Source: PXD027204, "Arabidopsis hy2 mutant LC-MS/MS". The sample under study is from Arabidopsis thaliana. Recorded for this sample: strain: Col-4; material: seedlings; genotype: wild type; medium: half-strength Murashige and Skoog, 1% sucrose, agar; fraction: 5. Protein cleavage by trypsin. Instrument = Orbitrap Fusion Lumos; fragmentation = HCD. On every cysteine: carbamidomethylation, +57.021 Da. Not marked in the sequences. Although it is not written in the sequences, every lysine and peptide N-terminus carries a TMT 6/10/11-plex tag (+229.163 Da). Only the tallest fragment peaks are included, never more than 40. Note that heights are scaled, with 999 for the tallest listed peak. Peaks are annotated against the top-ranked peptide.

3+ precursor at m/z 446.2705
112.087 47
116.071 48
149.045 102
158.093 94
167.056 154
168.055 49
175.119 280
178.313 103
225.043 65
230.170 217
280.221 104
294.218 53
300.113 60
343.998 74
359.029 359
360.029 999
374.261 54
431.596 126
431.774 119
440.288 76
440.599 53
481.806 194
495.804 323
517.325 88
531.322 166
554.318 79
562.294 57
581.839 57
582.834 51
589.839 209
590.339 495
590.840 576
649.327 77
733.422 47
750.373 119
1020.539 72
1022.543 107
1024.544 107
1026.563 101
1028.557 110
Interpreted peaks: y1 +R 175.119 | y5 562.294 | y6 +S 649.327 | y7 +T 750.373 | b1 2+ +K 294.218 | b4 2+ +TSS 431.774 | b5 2+ +Q 495.804 | b6 2+ +A 531.322 | y1-NH3 158.093 | precursor-NH3 3+ 440.599 | Imm-R-NH3 112.087 | tag ion 230.170
ID: KTSSQATR (prob. 0.99)
Monoisotopic mass: 1335.7876 Da
Matched intensity: 26%
Bonds covered: 7 of 7
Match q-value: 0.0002